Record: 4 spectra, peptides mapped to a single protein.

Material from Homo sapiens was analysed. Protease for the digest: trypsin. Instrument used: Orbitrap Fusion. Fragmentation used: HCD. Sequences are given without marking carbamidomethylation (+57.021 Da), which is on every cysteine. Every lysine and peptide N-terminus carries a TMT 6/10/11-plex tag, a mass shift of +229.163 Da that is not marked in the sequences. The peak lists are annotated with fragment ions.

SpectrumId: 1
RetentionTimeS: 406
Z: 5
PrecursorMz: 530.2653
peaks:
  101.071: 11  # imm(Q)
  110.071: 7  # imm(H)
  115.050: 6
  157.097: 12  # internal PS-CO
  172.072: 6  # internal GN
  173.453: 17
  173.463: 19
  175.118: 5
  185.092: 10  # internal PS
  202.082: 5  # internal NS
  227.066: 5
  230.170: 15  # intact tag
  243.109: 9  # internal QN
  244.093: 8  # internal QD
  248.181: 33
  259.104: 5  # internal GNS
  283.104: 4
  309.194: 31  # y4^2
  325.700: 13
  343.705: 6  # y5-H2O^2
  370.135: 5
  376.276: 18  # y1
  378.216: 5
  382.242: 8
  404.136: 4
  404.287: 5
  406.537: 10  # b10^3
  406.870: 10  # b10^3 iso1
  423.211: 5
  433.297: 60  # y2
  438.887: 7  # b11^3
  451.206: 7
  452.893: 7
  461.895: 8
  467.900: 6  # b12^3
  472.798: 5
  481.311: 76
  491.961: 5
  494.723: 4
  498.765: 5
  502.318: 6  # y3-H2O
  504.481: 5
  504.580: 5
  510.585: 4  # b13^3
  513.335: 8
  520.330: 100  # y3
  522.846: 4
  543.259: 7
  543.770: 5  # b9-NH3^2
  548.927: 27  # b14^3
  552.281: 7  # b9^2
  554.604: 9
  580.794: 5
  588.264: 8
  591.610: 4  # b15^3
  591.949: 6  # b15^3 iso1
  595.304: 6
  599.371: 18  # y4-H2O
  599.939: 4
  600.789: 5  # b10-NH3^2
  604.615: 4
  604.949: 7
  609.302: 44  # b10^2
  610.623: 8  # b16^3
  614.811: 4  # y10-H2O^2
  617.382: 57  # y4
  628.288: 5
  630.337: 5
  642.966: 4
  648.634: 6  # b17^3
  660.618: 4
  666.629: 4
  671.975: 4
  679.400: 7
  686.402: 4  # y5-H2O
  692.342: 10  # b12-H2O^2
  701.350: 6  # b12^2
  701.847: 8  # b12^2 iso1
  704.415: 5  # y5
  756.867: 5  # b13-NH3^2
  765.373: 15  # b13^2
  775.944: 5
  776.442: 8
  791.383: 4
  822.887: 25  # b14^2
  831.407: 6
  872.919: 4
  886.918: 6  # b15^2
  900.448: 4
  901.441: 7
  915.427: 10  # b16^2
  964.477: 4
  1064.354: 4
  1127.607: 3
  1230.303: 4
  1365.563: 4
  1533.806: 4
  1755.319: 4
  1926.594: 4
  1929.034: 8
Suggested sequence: GGQAHHGTQNPSQDQGNSPSGK [99%]

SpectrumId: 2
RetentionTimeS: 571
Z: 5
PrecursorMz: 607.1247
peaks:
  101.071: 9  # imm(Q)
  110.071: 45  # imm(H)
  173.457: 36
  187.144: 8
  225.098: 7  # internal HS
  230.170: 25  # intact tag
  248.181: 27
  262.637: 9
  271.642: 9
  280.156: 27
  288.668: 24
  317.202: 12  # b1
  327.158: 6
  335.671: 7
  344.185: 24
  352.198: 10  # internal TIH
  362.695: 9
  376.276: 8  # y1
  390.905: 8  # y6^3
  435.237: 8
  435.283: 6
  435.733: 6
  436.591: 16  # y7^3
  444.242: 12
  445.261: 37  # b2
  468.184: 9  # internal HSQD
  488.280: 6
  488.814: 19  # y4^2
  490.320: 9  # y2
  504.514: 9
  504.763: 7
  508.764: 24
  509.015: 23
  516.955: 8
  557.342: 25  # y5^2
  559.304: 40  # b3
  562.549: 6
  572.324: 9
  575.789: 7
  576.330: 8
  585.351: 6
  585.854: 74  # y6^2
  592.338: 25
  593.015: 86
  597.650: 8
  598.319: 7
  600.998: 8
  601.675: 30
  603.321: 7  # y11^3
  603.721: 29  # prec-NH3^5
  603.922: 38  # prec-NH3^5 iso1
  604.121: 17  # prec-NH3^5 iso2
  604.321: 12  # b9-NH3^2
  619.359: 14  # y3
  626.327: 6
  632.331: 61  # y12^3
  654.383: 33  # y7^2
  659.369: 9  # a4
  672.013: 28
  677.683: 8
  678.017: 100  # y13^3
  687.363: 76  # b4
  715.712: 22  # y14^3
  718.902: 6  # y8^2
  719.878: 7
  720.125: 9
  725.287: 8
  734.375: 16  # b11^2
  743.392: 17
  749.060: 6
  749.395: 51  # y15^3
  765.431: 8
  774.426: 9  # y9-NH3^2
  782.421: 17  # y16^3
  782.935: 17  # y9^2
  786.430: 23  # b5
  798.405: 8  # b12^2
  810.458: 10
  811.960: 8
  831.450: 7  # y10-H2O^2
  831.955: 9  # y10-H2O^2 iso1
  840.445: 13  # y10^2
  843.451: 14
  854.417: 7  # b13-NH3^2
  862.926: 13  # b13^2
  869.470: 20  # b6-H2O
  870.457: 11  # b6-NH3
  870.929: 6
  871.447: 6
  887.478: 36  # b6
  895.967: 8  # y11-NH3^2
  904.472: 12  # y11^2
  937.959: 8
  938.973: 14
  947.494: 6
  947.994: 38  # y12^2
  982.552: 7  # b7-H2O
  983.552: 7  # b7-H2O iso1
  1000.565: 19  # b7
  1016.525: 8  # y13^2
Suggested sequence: SQNQVTIHSQDQEHGHKENK [99%]

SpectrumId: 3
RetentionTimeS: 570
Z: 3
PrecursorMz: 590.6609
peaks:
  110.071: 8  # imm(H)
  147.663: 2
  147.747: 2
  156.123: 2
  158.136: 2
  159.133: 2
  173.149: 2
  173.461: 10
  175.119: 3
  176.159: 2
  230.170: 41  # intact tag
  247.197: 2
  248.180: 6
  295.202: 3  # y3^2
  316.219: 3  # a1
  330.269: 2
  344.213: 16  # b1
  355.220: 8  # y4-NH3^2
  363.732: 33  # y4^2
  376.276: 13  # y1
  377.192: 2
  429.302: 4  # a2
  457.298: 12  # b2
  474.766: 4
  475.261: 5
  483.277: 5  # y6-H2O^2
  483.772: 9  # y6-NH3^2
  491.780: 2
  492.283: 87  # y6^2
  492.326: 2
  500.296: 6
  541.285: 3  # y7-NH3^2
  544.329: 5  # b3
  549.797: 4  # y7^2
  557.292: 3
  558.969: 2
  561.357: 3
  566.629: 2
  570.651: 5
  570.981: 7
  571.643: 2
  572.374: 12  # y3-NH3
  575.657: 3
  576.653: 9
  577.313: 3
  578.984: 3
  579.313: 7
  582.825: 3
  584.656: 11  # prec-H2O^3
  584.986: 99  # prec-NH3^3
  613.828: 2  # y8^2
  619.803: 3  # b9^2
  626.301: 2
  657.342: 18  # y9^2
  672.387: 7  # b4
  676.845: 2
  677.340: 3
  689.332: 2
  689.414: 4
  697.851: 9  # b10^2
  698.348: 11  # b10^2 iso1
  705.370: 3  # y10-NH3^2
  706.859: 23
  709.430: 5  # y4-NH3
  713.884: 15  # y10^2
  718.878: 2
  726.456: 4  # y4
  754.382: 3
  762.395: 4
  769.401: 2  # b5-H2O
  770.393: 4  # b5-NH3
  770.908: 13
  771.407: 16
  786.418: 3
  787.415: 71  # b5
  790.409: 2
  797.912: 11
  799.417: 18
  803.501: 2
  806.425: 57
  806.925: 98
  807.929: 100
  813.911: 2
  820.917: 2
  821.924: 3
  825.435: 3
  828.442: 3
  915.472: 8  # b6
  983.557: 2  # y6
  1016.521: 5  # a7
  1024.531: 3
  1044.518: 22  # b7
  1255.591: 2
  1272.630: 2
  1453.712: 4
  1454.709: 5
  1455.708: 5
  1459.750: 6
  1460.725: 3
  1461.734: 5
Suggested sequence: NLSQDQEHGRK [99%]

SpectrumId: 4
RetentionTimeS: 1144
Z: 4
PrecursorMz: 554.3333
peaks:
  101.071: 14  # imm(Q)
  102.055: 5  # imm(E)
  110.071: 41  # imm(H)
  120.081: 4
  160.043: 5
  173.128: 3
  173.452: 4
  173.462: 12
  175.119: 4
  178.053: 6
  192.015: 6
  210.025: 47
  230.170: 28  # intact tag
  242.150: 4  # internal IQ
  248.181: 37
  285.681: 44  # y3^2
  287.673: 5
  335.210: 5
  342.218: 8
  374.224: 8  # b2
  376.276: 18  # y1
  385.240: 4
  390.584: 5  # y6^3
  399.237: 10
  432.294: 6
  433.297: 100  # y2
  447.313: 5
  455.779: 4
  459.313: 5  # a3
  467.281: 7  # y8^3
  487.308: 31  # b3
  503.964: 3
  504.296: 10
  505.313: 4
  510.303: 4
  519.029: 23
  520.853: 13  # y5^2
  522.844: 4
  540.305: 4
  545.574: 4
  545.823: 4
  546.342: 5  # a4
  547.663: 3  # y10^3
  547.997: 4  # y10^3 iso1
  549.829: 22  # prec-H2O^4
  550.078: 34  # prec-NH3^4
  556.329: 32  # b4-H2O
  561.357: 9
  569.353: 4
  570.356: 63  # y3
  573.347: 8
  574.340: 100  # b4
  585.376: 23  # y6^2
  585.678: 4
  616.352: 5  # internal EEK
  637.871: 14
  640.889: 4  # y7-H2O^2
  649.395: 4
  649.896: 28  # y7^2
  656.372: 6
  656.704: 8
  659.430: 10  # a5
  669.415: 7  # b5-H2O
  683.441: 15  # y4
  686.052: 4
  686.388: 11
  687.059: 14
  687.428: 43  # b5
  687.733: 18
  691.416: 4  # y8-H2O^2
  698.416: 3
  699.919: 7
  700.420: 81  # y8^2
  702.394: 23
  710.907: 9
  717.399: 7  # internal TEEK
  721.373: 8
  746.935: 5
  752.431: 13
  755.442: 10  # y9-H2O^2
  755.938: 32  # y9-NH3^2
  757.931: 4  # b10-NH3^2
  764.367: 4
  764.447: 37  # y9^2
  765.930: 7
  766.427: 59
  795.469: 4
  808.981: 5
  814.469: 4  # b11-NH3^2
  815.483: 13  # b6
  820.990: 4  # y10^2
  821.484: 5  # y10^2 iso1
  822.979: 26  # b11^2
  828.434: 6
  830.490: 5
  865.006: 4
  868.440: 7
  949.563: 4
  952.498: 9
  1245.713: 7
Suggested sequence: GSISIQTEEKIHGK [99%]

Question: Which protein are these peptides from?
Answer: Semenogelin-2 (SEMG2, Q02383).

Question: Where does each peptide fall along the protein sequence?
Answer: GGQAHHGTQNPSQDQGNSPSGK (132-153), NLSQDQEHGRK (272-282), GSISIQTEEKIHGK (312-325), SQNQVTIHSQDQEHGHKENK (326-345).

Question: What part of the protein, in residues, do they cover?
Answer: Coverage 12% (67/582 residues).